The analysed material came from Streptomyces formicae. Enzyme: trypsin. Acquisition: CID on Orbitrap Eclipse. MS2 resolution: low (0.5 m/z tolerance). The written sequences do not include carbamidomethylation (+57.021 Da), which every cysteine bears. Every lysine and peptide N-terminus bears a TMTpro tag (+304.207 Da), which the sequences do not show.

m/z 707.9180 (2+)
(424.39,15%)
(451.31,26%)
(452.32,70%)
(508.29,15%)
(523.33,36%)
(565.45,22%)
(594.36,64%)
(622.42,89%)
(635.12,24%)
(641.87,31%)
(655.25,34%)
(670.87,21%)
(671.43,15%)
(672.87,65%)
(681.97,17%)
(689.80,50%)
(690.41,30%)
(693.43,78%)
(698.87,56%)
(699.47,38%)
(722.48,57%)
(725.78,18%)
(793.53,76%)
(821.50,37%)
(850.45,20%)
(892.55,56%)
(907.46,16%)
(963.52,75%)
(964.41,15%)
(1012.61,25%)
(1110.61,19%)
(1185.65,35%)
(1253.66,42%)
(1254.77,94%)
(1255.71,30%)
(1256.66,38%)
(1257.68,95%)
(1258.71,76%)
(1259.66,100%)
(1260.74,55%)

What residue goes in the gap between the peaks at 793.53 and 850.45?
They sit 56.92 apart, and that matches glycine (G) (residue mass 57.02).

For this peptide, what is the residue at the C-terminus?
It is lysine (K).

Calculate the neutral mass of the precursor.
Evaluating 2 × (m/z − 1.00728) gives 1413.821 Da.

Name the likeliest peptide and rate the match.
FAAQAGGGK
Confidence in the match: 99%
Alternative assignments: -

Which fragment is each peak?
451.31 → y1
508.29 → y2
565.45 → y3
622.42 → y4
693.43 → y5
821.50 → y6
892.55 → y7
963.52 → y8
452.32 → b1
523.33 → b2
594.36 → b3
722.48 → b4
793.53 → b5
850.45 → b6
907.46 → b7
424.39 → a1
698.87 → p-18(2+)
964.41 → y8 13C

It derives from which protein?
Putative lipoprotein (KY5_4782, A0A291QDC5), residues 134 to 142.

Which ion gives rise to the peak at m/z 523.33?
Peak at m/z 523.33, assigned b2: the first 2 residues (FA), charge 1+.

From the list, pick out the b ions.
b1, b2, b3, b4, b5, b6 and b7.